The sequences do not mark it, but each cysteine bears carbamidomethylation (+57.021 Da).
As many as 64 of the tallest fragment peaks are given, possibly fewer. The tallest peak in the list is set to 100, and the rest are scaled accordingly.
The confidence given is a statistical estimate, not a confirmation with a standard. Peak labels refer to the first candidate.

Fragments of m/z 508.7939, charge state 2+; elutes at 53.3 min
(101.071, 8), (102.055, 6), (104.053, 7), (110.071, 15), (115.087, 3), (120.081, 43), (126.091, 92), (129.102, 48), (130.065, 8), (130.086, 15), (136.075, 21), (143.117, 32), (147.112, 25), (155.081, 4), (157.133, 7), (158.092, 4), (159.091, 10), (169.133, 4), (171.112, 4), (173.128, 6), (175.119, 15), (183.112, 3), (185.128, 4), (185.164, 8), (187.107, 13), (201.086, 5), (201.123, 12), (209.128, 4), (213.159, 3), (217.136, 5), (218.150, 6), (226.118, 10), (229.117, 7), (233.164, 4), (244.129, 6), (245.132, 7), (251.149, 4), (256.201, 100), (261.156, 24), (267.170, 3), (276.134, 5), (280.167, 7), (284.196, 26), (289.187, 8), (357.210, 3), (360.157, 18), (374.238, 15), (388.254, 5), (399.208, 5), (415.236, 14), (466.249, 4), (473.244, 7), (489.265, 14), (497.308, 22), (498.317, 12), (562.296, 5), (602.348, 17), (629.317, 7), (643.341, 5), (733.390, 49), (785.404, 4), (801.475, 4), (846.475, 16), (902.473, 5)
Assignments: 104.053 immonium M | 129.102 y1-H2O | 130.086 y1-NH3 | 143.117 a1 | 147.112 y1 | 171.112 b1 | 201.123 int. LD-CO | 217.136 int. LM-CO | 229.117 int. LD | 244.129 y2-NH3 | 245.132 int. LM | 256.201 a2 | 261.156 y2 | 267.170 b2-NH3 | 284.196 b2 | 357.210 y3-NH3 | 360.157 int. MLD | 374.238 y3 | 415.236 b3 | 473.244 int. LMLD | 489.265 y4 | 602.348 y5 | 643.341 b5 | 733.390 y6 | 846.475 y7
Interpretation: [Acetyl]-KLMLDLNK - very strong, 99%
Elemental formula: C45H81N11O13S; Calculated monoisotopic mass: 1015.5736 Da; Mass error: -0.3 ppm; Share of listed intensity explained: 54%; Bond coverage: 7 of 7; Source protein: Trifunctional enzyme subunit beta, mitochondrial (HADHB, P55084); Position in protein: 181-188; Order taken from the database: none

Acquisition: The sample under study is from Homo sapiens. Recorded for this sample: material: ejaculated spermatozoa. Protein digestion was performed with trypsin. Fragmentation: HCD.